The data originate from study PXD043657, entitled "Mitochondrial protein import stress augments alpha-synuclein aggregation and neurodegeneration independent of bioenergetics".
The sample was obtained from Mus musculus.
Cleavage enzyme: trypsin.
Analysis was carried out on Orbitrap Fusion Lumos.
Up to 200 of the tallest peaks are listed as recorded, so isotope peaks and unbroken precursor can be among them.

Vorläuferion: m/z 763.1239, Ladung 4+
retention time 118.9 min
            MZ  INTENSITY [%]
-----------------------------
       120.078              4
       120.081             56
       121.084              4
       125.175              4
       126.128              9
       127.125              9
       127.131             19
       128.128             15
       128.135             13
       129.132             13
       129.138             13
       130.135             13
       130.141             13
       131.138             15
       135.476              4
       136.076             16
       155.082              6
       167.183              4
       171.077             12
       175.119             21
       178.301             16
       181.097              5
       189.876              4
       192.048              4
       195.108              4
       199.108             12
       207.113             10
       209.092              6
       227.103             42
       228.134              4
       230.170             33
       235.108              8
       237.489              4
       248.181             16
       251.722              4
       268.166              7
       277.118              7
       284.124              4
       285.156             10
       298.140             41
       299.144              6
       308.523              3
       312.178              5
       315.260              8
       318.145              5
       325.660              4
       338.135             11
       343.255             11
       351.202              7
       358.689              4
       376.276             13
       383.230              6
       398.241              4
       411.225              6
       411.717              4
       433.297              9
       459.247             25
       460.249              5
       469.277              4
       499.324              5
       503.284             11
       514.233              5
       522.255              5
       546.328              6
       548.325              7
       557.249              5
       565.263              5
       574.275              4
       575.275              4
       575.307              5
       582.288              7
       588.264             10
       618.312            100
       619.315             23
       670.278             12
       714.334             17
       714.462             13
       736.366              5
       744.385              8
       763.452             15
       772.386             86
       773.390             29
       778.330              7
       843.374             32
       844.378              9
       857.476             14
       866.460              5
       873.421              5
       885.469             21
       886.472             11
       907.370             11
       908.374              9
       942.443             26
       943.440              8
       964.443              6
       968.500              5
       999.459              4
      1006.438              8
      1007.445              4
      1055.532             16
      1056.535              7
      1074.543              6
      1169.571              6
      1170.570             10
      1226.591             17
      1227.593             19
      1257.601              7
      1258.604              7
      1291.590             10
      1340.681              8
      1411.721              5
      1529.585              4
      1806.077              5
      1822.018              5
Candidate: (tmt)-IC(cam)DPGLTSFEPEALGNLVEGM(ox)DFHR 99%
Modifications: a TMT 6/10/11-plex tag on the N-terminus, carbamidomethylation on C2 and oxidation on M21; Mass error: +4.6 ppm; Share of listed intensity explained: 66%; Bond coverage: 12 of 24; Protein: Calcium/calmodulin-dependent protein kinase type II subunit beta (Camk2b, P28652); Position in protein: 436-460; Protein's organism: Mus musculus; Observed mass: 3048.466 Da; Order not shown by the fragments: P4-G5, T7-L17, G20-M21
Marked peaks: 120.081: imm(F) | 121.084: imm(F) M+1 | 126.128: reporter | 127.125: reporter | 127.131: reporter | 128.128: reporter | 128.135: reporter | 129.132: reporter | 129.138: reporter | 130.135: reporter | 130.141: reporter | 131.138: reporter | 175.119: y1 | 230.170: whole tag | 268.166: internal-PGL | 285.156: internal-LGN | 298.140: internal-PEA | 299.144: internal-PEA M+1 | 312.178: y2 | 315.260: a1 | 343.255: b1 | 398.241: internal-LGNL | 411.225: internal-PEAL | 459.247: y3 | 460.249: y3 M+1 | 503.284: b2 | 557.249: y4-NH3 | 574.275: y4 | 582.288: internal-PEALGN | 618.312: b3 | 619.315: b3 M+1 | 714.334: y6-CH4SO | 772.386: b5 | 773.390: b5 M+1 | 778.330: y6 | 843.374: y7-CH4SO | 844.378: y7-CH4SO M+1 | 857.476: a6 | 885.469: b6 | 886.472: b6 M+1 | 907.370: y7 | 908.374: y7 M+1 | 942.443: y8-CH4SO | 943.440: y8-CH4SO M+1 | 968.500: b7-H2O | 1006.438: y8 | 1007.445: y8 M+1 | 1055.532: b8-H2O | 1056.535: b8-H2O M+1 | 1169.571: y10-CH4SO | 1226.591: y11-CH4SO | 1227.593: y11-CH4SO M+1